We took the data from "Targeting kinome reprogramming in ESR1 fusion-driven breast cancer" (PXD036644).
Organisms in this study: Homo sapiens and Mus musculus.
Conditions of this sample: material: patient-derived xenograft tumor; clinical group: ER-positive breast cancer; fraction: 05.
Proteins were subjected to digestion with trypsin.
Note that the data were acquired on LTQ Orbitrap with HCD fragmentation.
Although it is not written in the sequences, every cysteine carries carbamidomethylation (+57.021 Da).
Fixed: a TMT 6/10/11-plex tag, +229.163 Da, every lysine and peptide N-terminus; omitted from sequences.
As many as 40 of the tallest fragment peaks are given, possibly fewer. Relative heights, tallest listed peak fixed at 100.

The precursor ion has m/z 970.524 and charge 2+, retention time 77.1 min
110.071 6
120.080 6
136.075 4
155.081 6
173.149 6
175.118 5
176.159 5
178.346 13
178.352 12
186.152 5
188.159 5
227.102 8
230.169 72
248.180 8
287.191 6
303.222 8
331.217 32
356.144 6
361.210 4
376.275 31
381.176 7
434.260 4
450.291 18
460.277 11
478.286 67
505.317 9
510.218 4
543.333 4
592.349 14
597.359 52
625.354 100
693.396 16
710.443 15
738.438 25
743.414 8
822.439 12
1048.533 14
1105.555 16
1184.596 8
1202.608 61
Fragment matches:
* 376.275 = y(1)
* 505.317 = y(2)
* 592.349 = y(3)
* 693.396 = y(4)
* 822.439 = y(5)
* 1048.533 = y(7)
* 1105.555 = y(8)
* 1202.608 = y(9)
* 331.217 = b(1)
* 478.286 = b(2)
* 625.354 = b(3)
* 738.438 = b(4)
* 1184.596 = y(9)-H2O
* 460.277 = b(2)-H2O
* 303.222 = a(1)
* 450.291 = a(2)
* 597.359 = a(3)
* 710.443 = a(4)
* 155.081 = int. PG
* 227.102 = int. PE
* 356.144 = int. PEE
* 381.176 = int. PGPE
* 510.218 = int. PGPEE
* 120.080 = imm F
* 230.169 = tag ion
Peptide candidates:
1. TFFIPGPEETSEK: 99%
Modifications: only the fixed ones; Elemental formula: C84[13C]8H140N16[15N]2O27; Monoisotopic mass: 1939.0344 Da; Intensity explained: 87%; Cleavages seen: 11 of 12; Precursor neutral mass: 1939.033 Da; Specificity: one end was not made by the enzyme